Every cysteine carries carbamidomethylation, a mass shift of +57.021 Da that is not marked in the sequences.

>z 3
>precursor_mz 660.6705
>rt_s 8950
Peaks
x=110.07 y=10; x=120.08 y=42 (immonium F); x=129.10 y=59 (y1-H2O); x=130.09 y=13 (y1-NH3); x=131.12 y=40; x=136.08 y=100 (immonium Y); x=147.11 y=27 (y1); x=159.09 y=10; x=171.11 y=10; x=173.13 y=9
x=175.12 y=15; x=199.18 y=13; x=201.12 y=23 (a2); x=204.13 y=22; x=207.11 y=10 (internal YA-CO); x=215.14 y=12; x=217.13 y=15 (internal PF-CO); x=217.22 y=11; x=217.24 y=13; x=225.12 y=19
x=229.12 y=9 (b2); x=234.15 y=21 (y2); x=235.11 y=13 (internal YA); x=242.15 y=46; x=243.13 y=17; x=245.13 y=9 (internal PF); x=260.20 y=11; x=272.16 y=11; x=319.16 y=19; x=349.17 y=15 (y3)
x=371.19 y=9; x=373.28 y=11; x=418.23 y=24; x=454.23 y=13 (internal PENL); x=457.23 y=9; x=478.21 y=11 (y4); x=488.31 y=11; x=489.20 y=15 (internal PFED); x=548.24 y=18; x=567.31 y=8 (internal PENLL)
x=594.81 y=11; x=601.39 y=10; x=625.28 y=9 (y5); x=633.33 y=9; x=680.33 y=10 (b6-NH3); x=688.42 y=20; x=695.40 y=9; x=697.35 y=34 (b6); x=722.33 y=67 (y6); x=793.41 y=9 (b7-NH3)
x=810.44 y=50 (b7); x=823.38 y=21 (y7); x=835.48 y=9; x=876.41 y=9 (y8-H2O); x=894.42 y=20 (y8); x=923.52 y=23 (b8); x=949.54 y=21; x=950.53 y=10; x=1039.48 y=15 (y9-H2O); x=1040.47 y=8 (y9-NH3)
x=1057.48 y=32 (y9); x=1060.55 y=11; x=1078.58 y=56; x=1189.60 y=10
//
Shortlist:
- DLKPENLLYATPFEDSK | near certain
Modifications: none; Formula: C90H138N20O30; Monoisotopic mass: 1978.9888 Da; Cleavages seen: 12 of 16; Measured neutral mass: 1978.990 Da; Order taken from the database: D1-L2, K3-N6
Probable second peptide in the scan: LQENFSLDLLK/2 at m/z 660.37, with b2 242.15, y2 260.20, b3 371.19, y3 373.28, y4 488.31, y5 601.39, y6 688.42, y8 949.54, y9 1078.58

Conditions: The sample was taken from Homo sapiens. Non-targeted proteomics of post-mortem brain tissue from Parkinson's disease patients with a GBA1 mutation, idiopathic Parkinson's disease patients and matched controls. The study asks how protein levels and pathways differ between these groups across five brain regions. Sample details: material: brain tissue; clinical group: idiopathic Parkinson's disease. The enzyme used for digestion was trypsin. Instrument: Q Exactive HF, HCD.